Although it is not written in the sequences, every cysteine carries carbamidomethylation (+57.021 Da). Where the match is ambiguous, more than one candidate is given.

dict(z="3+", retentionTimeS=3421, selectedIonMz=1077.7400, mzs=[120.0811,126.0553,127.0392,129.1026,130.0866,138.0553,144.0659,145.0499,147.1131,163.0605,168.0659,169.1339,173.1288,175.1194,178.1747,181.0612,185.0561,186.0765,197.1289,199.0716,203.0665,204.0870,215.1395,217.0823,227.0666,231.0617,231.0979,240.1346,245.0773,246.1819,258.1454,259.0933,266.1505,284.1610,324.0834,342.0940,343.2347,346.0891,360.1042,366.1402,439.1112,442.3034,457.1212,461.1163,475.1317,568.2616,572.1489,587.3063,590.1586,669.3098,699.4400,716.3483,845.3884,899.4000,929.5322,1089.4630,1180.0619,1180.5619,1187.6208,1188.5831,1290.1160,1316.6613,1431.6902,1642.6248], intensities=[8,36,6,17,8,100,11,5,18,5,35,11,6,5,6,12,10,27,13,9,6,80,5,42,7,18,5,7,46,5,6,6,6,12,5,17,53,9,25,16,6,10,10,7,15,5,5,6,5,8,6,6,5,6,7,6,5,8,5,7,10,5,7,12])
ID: DEDDEDDEDDDDDDFDEEETEEKVPVK (prob. 90%)
Chemical formula: C128H183N29O69 | Calculated mass: 3230.1702 Da | Matched intensity: 37% | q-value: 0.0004 | Protein: Nucleophosmin (Npm1, Q61937) | Position in protein: 166-192 | Taxon: Mus musculus | Precursor neutral mass: 3230.198 Da | Peptide ends: one end was not made by the enzyme | Order not fixed by the main ion series: D1-E2, E5-F15, T20-E21, E22-K23
Identified fragments: y1 at 147.1131; y2 at 246.1819; y3 at 343.2347; y4 at 442.3034; y6 at 699.4400; y8 at 929.5322; y10 at 1187.6208; y11 at 1316.6613; y12 at 1431.6902; y12^2 at 716.3483; b2 at 245.0773; b3 at 360.1042; b4 at 475.1317; y1-H2O at 129.1026; y1-NH3 at 130.0866; b2-H2O at 227.0666; b3-H2O at 342.0940; b4-H2O at 457.1212; a2 at 217.0823; internal DDD at 346.0891; internal DDDD at 461.1163; immonium F at 120.0811

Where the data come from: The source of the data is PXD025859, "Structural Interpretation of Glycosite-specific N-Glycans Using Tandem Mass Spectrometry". Experimental condition: organism: Mus musculus; material: brain; treatment: sialidase. Enzyme used for proteolysis: trypsin. MS/MS on Orbitrap Fusion Lumos, fragmentation by HCD.